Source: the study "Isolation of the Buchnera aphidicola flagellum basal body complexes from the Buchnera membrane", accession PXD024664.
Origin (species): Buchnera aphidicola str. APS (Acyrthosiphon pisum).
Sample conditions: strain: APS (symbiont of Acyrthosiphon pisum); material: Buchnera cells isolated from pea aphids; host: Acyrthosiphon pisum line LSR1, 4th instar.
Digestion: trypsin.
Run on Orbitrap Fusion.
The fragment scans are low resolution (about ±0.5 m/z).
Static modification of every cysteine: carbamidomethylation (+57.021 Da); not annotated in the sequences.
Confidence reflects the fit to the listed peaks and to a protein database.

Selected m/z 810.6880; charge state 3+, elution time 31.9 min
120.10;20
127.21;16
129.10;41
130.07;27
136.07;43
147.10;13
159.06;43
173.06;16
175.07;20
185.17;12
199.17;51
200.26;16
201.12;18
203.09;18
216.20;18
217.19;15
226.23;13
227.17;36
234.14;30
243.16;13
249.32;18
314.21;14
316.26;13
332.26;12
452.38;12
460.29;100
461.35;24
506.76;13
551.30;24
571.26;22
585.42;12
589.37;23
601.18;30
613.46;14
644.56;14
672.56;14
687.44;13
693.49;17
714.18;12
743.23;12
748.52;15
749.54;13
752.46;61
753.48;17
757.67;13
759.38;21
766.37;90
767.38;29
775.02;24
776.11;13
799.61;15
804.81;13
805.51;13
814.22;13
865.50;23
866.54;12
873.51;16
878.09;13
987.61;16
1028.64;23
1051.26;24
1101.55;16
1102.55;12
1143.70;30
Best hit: KNDQDASNNNWDYLYEPESK (0.99)
Modifications: none; Formula: C104H148N28O40; Calculated mass: 2429.0408 Da; Explained intensity: 50%; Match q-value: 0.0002; Protein: ATP synthase gamma chain (atpG, P57123); Residues the ladder does not order: K1-N2, D3-D5, A6-S7, P17-E18
Annotated peaks:
120.10;20 unknown
127.21;16 unknown
129.10;41 y1-H2O
130.07;27 unknown
136.07;43 Y immonium
147.10;13 y1
159.06;43 W immonium
173.06;16 unknown
175.07;20 unknown
185.17;12 unknown
199.17;51 unknown
200.26;16 unknown
201.12;18 unknown
203.09;18 unknown
216.20;18 y2-H2O
217.19;15 unknown
226.23;13 b2-NH3
227.17;36 unknown
234.14;30 y2
243.16;13 b2
249.32;18 unknown
314.21;14 unknown
316.26;13 unknown
332.26;12 unknown
452.38;12 unknown
460.29;100 y4
461.35;24 y4 isotope
506.76;13 unknown
551.30;24 b10²⁺
571.26;22 y5-H2O
585.42;12 unknown
589.37;23 y5
601.18;30 b5
613.46;14 unknown
644.56;14 b11²⁺
672.56;14 unknown
687.44;13 unknown
693.49;17 unknown
714.18;12 unknown
743.23;12 unknown
748.52;15 unknown
749.54;13 unknown
752.46;61 y6
753.48;17 y6 isotope
757.67;13 unknown
759.38;21 b7
766.37;90 unknown
767.38;29 unknown
775.02;24 unknown
776.11;13 unknown
799.61;15 unknown
804.81;13 precursor-H2O³⁺
805.51;13 unknown
814.22;13 unknown
865.50;23 y7
866.54;12 y7 isotope
873.51;16 b8
878.09;13 unknown
987.61;16 b9
1028.64;23 y8
1051.26;24 unknown
1101.55;16 b10
1102.55;12 b10 isotope
1143.70;30 y9